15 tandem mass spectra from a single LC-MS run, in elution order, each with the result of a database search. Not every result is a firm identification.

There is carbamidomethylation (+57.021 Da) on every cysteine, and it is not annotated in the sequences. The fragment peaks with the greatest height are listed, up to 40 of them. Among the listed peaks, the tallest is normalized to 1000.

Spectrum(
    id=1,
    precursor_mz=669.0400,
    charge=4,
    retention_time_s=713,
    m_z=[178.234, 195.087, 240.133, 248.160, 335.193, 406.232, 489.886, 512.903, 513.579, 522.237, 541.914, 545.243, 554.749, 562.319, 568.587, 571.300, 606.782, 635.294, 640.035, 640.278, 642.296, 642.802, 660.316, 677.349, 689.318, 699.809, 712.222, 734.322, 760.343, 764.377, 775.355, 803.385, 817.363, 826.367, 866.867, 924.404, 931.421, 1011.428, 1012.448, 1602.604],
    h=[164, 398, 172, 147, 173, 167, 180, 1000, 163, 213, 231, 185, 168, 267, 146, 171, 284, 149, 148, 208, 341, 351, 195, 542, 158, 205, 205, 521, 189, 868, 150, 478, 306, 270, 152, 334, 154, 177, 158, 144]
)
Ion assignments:
ion	m/z
y2	248.160
y3	335.193
y4	406.232
y6	562.319
y7	677.349
y8	764.377
y9	924.404
y10	1011.428
y11(2+)	554.749
b2	195.087
b8	803.385
b12(2+)	606.782
b13(2+)	642.296
b14(2+)	699.809
y7-NH3	660.316
y16-NH3	1602.604
b15-H3PO4(2+)	734.322
b17-H3PO4(2+)	826.367
b13(2+) M+1	642.802
Candidate peptides:
* HGPSSSHIHNTGADS(ph)PSCSN(deam)GVASTK [90%]
Calculated mass: 2672.0922 Da
Source protein: Ran-binding protein 10 (Ranbp10, Q6VN19)
Organism: Mus musculus
Residues whose order the peaks leave open: H1-G2, P3-I8, H9-G12, G21-V22, T25-K26

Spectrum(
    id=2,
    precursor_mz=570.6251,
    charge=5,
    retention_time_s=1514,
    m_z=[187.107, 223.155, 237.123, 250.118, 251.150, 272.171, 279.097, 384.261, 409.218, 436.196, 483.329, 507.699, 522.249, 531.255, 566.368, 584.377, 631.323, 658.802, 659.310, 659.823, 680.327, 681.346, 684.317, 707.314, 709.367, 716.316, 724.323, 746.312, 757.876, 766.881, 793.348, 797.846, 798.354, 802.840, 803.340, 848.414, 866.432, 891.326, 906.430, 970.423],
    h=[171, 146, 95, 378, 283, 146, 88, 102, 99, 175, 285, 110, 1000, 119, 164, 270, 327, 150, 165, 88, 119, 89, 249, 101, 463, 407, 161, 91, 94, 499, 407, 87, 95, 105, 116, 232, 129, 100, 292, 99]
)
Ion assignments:
ion	m/z
y3	436.196
y5	680.327
b8(2+)	507.699
Candidate peptides:
* HCDGLRDCPDGSDEQHCEPFCTR isolated at M+1 [30%]

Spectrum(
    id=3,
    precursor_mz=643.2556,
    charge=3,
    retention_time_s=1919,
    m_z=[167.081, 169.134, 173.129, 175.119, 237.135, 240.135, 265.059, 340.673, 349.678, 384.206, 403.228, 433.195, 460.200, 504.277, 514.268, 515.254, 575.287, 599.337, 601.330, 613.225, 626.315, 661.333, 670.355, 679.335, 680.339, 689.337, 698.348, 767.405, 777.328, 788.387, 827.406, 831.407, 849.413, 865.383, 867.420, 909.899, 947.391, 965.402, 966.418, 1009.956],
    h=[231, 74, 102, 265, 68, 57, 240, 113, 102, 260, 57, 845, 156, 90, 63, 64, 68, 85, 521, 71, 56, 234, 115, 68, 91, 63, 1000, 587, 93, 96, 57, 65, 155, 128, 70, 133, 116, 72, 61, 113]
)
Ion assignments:
ion	m/z
y1	175.119
y3	403.228
y4	504.277
y5	601.330
y7	865.383
y7(2+)	433.195
b5	613.225
y6-H3PO4	670.355
y7-H3PO4	767.405
y7-H3PO4(2+)	384.206
b9-H3PO4	965.402
int S(ph)P	265.059
Candidate peptides:
* TS(ph)SKESS(ph)PVPS(ph)PTLDR [25%]
* T(ph)SSKESS(ph)PVPS(ph)PTLDR [25%]
* TSS(ph)KESS(ph)PVPS(ph)PTLDR [20%]
* T(ph)SSKES(ph)SPVPS(ph)PTLDR [5%]
Localization is not certain.

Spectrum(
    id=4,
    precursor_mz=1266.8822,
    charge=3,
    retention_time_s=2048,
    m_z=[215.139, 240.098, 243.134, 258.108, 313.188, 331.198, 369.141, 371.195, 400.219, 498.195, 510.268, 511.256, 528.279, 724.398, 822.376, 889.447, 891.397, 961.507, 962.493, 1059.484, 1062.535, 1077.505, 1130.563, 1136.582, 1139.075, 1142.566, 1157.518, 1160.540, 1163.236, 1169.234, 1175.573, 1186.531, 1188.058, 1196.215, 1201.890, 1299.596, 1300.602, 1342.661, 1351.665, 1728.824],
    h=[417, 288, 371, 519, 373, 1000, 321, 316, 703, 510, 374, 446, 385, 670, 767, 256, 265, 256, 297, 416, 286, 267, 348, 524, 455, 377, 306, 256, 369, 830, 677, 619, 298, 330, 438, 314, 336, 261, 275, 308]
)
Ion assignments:
ion	m/z
y3	331.198
y4	498.195
y7	822.376
b2	243.134
b3	371.195
b10	1186.531
b11	1299.596
b15	1728.824
y3-H2O	313.188
y4-H3PO4	400.219
y5-H3PO4	528.279
y7-H3PO4	724.398
y8-H3PO4	891.397
y10-H3PO4	1059.484
y11-H3PO4	1160.540
a2	215.139
int EQ-H2O	240.098
int EQ	258.108
b11 M+1	1300.602
Candidate peptides:
* LEQEQEGEKDIATEKPGS(ph)PVKS(ph)TPAS(ph)PVQS(ph)PSK [35%]
* LEQEQEGEKDIATEKPGSPVKS(ph)T(ph)PAS(ph)PVQS(ph)PSK [10%]
* LEQEQEGEKDIATEKPGS(ph)PVKST(ph)PAS(ph)PVQS(ph)PSK [10%]
* LEQEQEGEKDIATEKPGS(ph)PVKS(ph)TPAS(ph)PVQSPS(ph)K [5%]
Localization is not certain.

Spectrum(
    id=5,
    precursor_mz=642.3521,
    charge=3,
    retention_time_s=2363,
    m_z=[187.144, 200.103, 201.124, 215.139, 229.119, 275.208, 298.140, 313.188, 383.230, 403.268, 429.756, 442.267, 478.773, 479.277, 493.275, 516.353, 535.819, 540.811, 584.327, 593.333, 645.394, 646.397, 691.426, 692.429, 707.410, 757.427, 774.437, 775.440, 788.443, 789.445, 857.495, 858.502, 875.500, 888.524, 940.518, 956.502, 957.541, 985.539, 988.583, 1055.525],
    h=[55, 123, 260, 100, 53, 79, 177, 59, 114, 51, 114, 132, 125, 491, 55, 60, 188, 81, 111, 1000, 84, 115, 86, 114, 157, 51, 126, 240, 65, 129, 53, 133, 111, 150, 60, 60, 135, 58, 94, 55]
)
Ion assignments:
ion	m/z
y8	857.495
y9	985.539
y9(2+)	493.275
y11(2+)	593.333
b2	200.103
y10-H2O(2+)	540.811
y11-H2O(2+)	584.327
y8 M+1	858.502
Candidate peptides:
* QAPQPQSSLQRGIPTSAR isolated at M+3 [25%]

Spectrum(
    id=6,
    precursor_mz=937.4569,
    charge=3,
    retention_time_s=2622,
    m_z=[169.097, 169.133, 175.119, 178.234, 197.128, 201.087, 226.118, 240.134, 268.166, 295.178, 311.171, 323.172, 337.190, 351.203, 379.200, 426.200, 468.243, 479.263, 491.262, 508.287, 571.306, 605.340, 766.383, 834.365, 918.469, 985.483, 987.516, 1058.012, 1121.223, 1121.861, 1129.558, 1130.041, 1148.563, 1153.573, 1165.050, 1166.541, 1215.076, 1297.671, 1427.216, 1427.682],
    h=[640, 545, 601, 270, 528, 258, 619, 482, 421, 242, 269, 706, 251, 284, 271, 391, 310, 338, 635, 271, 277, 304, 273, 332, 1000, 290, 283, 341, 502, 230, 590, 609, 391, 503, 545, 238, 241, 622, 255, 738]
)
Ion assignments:
ion	m/z
b2	169.097
b3	240.134
b4	337.190
b6	479.263
b11	918.469
y10-H3PO4	987.516
y14-H3PO4	1297.671
int APAA	311.171
int AEPQ	426.200
Candidate peptides:
* APAPAAPAAAEPQAEAPAAAASSEQS(ph)VAVK isolated at M+1 [40%]
* APAPAAPAAAEPQAEAPAAAASS(ph)EQSVAVK isolated at M+1 [10%]
* APAPAAPAAAEPQAEAPAAAAS(ph)SEQSVAVK isolated at M+1 [5%]
Localization is not certain.

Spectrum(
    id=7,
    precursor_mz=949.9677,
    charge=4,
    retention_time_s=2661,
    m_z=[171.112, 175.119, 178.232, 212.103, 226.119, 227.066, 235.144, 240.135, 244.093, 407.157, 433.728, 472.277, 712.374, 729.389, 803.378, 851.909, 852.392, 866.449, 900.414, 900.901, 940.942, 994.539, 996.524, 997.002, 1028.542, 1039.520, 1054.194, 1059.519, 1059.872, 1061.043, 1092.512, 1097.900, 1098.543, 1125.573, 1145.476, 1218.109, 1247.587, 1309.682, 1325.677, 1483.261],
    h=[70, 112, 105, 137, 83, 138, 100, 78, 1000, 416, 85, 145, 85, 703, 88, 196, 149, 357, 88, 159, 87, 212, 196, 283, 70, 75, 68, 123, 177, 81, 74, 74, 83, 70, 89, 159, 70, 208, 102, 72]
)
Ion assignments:
ion	m/z
y1	175.119
y6	729.389
y7	866.449
y7(2+)	433.728
y8	994.539
y11	1309.682
y17(2+)	997.002
y18(2+)	1061.043
y19(2+)	1125.573
y21(2+)	1218.109
y26(2+)	1483.261
y28(3+)	1059.519
b2	244.093
b3	407.157
b2-NH3	227.066
int LG	171.112
int NP	212.103
Candidate peptides:
* DQYVNPNSQTTLGQEKPSEQEISEVKHPETINR isolated at M+1 [75%]
* DQYVNPN(deam)SQTTLGQEKPSEQEISEVKHPETINR [5%]
* DQYVN(deam)PNSQTTLGQEKPSEQEISEVKHPETINR [5%]
Deamidation and a 13C precursor both add about 1 Da.
Source protein: Brefeldin A-inhibited guanine nucleotide-exchange protein 1 (Arfgef1, G3X9K3)
Organism: Mus musculus

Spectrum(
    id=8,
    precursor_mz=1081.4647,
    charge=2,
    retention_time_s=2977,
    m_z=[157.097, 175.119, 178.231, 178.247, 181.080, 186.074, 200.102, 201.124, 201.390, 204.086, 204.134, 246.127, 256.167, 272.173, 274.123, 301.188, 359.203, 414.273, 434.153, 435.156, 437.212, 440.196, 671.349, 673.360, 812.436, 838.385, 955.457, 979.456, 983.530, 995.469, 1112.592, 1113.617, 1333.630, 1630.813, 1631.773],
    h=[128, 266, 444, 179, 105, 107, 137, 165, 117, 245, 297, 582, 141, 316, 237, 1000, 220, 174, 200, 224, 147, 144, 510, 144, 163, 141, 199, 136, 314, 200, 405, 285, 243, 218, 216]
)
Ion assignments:
ion	m/z
y1	175.119
y2	272.173
y3	359.203
y6	671.349
b2	274.123
b3	434.153
a2	246.127
Candidate peptides:
* CICPSLSYSPASS(ph)PQSSPR isolated at M+1 [45%]
* CICPSLSYS(ph)PASSPQSSPR isolated at M+1 [20%]
* CICPSLSYSPAS(ph)SPQSSPR isolated at M+1 [5%]
Localization is not certain.

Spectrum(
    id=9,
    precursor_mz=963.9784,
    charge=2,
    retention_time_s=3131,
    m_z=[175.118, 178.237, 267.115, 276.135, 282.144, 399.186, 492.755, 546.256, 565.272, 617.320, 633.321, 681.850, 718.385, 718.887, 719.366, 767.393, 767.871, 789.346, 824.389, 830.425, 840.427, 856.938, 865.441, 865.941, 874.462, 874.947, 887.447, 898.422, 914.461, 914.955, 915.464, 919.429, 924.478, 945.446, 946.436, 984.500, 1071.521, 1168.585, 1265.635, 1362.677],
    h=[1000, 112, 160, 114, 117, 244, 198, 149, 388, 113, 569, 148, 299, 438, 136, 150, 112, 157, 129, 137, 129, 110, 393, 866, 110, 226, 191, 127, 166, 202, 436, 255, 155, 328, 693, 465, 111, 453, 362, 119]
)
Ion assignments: none
Candidate peptides: no peptide assigned

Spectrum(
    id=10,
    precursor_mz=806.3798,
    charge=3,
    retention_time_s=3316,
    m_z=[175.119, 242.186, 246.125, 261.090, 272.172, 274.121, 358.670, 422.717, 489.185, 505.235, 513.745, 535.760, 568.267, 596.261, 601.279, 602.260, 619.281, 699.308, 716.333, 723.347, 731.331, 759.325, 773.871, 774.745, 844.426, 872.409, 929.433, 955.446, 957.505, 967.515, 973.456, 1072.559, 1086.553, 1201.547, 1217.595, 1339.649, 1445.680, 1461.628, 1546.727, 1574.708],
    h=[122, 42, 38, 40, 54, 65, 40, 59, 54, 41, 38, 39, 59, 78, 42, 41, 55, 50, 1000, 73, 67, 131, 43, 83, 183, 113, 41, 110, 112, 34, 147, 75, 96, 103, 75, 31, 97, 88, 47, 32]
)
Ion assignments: none
Candidate peptides: no confident match

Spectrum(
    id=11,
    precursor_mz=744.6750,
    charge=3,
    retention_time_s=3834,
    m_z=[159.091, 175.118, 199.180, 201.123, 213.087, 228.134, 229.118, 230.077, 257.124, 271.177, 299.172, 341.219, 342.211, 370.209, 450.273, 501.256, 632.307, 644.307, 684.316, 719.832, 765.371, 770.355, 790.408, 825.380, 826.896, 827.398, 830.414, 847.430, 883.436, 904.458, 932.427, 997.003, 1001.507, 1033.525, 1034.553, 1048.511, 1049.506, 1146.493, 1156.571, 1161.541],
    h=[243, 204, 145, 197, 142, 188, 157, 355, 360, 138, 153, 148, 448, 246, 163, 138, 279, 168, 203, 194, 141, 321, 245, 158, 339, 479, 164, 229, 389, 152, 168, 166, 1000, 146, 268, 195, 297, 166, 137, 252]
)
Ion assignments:
ion	m/z
y1	175.118
y10	1146.493
y10-H3PO4	1048.511
immonium W	159.091
y10-H3PO4 M+1	1049.506
Candidate peptides:
* WEIAAAAAETAPTSTYSS(ph)PAR isolated at M+1 [15%]
* LDKDLET(ph)QRNNFAAEMEK [5%]
* WEIAAAAAETAPTSTYS(ph)SPAR isolated at M+1 [5%]

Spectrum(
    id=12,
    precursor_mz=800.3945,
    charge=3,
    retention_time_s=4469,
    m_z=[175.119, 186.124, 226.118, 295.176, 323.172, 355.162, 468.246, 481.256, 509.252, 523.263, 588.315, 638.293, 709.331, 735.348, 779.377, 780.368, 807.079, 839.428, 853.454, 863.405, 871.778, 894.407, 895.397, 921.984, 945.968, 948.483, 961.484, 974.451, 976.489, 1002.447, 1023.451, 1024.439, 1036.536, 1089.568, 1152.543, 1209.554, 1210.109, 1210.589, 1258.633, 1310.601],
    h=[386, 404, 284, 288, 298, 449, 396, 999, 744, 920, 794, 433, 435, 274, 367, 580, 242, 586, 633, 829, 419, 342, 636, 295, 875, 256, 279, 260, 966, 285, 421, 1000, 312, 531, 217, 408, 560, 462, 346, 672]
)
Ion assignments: none
Candidate peptides: unknown

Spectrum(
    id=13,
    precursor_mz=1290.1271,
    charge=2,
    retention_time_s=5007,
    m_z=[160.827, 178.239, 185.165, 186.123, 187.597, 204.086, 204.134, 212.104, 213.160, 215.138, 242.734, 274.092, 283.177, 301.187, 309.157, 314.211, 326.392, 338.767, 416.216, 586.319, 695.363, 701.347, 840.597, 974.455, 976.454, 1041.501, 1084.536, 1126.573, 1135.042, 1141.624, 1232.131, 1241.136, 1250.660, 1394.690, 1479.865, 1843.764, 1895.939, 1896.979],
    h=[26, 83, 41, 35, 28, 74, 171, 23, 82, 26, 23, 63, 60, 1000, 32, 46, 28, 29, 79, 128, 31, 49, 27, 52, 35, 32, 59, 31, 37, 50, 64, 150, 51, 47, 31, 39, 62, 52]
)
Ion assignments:
ion	m/z
y2	204.134
y3	301.187
y4	416.216
y6	586.319
y7	701.347
y9	974.455
b2	213.160
b3	314.211
y2-H2O	186.123
y3-H2O	283.177
y20-H3PO4(2+)	1084.536
y21-H3PO4(2+)	1135.042
b17-H3PO4	1895.939
a2	185.165
precursor-H3PO4(2+)	1241.136
int LT	215.138
Candidate peptides:
* VLTPT(ph)QVMN(deam)RPSSISWDGLDPGK [35%]
* VLTPTQVMNRPSS(ph)ISWDGLDPGK isolated at M+1 [15%]
* VLTPTQVMNRPS(ph)SISWDGLDPGK isolated at M+1 [15%]
* VLTPT(ph)Q(deam)VMNRPSSISWDGLDPGK [10%]

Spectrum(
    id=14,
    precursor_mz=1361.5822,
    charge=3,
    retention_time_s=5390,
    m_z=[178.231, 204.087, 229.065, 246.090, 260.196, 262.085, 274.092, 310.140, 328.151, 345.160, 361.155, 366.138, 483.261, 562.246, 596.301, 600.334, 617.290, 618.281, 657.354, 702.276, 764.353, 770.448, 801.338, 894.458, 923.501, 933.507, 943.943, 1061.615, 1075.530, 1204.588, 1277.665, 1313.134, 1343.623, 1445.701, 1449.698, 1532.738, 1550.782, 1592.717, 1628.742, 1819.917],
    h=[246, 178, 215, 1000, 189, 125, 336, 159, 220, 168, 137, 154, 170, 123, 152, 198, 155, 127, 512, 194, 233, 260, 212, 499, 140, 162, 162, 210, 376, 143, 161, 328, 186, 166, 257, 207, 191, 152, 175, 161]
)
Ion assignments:
ion	m/z
y2	260.196
y5	600.334
y6	657.354
y7	770.448
y8	933.507
y9	1061.615
y11	1277.665
y13	1449.698
y14	1550.782
b2	246.090
b3	345.160
y14-H2O	1532.738
b2-NH3	229.065
b7-H2O	801.338
int M(ox)N	262.085
int PET-H2O	310.140
int PET	328.151
Candidate peptides:
* MNVPETM(ox)NEVLDMS(ph)DDEGEDAITGDTDKYLGPQDLK isolated at M+1 [35%]
* MNVPETMNEVLDM(ox)S(ph)DDEGEDAITGDTDKYLGPQDLK isolated at M+1 [25%]
* MNVPET(ph)MNEVLDM(ox)SDDEGEDAITGDTDKYLGPQDLK isolated at M+1 [15%]
* MNVPETMNEVLDM(ox)SDDEGEDAIT(ph)GDTDKYLGPQDLK isolated at M+1 [5%]
Localization is not certain.

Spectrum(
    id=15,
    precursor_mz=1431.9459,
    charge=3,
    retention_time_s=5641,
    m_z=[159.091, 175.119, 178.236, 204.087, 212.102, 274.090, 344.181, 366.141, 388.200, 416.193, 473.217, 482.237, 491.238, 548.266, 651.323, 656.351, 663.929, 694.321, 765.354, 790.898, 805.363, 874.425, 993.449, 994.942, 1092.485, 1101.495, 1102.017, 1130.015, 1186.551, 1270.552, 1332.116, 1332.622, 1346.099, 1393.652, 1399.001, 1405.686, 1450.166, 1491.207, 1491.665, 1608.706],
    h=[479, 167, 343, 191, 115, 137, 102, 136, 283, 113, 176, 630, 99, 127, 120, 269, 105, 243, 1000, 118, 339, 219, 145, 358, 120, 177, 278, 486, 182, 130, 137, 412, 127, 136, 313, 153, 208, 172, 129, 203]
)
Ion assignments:
ion	m/z
y1	175.119
y4	482.237
y6	694.321
y7	765.354
y9	993.449
y15	1608.706
y19(2+)	994.942
y21(2+)	1101.495
y22(2+)	1130.015
y23(2+)	1186.551
y26(2+)	1332.116
b4	416.193
y21-H2O(2+)	1092.485
b3-H2O	212.102
a4	388.200
immonium W	159.091
y26(2+) M+1	1332.622
Candidate peptides:
* ATGWWS(ph)SDDNLDSDSGFLGGRPPGEPGGPFCLDAPDGSYR isolated at M+1 [40%]
* ATGWWSS(ph)DDNLDSDSGFLGGRPPGEPGGPFCLDAPDGSYR isolated at M+1 [30%]
* ATGWWSSDDNLDS(ph)DSGFLGGRPPGEPGGPFCLDAPDGSYR isolated at M+1 [20%]
Localization is not certain.
Source protein: Disks large-associated protein 3 (Dlgap3, Q6PFD5)
Organism: Mus musculus

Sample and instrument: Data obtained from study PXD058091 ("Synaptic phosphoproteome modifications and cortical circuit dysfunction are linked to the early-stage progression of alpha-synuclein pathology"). Sample source (organism): Mus musculus. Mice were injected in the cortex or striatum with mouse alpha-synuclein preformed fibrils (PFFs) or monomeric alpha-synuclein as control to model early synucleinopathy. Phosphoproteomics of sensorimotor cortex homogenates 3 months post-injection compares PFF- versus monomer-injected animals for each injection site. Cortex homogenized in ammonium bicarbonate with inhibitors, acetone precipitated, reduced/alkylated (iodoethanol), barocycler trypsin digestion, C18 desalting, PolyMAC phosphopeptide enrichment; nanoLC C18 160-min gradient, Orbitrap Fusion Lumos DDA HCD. Experimental condition: strain: C57; material: sensorimotor cortex homogenate; treatment: alpha-synuclein preformed fibrils; time: 3 months post-injection; extract: phosphopeptide enrichment (PolyMAC). Proteolysis: trypsin. Data were collected with HCD fragmentation on Orbitrap Fusion Lumos.